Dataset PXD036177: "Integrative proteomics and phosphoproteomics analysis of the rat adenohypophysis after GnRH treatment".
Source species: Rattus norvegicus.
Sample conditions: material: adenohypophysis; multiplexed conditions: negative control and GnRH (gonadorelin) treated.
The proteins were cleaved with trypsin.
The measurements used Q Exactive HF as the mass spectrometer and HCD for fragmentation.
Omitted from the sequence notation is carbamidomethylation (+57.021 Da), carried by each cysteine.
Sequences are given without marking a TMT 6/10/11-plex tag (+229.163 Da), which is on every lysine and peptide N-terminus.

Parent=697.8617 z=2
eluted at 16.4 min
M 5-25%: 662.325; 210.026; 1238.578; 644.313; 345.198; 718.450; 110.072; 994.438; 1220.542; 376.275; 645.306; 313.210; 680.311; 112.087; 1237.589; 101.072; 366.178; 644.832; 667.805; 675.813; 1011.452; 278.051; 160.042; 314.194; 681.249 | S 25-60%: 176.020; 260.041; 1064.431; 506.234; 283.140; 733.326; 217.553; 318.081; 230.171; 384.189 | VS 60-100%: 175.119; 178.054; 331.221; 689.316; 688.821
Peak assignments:
376.275	y1 +K
345.198	b1 +D
110.072	immonium H
230.171	cleaved tag
Hits:
1. DHENYMK: 90%
Mods: only the fixed ones
Chemical formula: C55[13C]8H97N13[15N]2O18S
Calculated mass: 1393.7066 Da
Precursor error: +1.6 ppm
Intensity explained: 7%
Backbone bonds with an ion: 2 of 6
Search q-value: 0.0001
Organism: Rattus norvegicus
Measured neutral mass: 1393.709 Da